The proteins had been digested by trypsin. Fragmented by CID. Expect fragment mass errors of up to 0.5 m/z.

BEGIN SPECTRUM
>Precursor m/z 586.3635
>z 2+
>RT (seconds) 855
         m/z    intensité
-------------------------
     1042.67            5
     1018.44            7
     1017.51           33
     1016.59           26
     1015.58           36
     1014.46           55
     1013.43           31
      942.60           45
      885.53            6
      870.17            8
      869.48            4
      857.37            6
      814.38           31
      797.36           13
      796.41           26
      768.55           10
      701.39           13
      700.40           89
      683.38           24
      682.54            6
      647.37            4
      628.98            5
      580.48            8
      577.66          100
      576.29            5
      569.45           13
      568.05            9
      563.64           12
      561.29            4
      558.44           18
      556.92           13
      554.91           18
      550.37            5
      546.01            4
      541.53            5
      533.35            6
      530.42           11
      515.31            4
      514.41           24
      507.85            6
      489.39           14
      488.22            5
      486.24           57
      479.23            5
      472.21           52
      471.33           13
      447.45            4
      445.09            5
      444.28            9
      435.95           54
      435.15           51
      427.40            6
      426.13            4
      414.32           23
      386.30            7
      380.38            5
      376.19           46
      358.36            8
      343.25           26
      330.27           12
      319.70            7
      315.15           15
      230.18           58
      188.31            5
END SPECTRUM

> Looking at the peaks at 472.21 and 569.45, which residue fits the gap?
The spacing of 97.24 matches proline (P), whose residue mass is 97.05.

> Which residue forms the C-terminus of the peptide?
Lysine (K).

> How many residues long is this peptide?
Residues: 7.

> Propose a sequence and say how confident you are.
[+229.1629]-GANPNLK[+229.1629]
Probability: 0.90
Runners-up: [+229.1629]-GANPNIK[+229.1629] (confidence 0.10)

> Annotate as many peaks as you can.
a2 (330.27), b2 or y1-H2O (358.36), y1 (376.19), a3 (444.28), y2-H2O (471.33), b3 (472.21), y2 (489.39), b4 (569.45), parent-H2O^2+ (577.66), b5 (683.38), y4 (700.40), y4 isotope (701.39), b6 (796.41), b6 isotope (797.36), y5 (814.38), y6 (885.53)

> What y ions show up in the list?
y1, y2, y4, y5 and y6.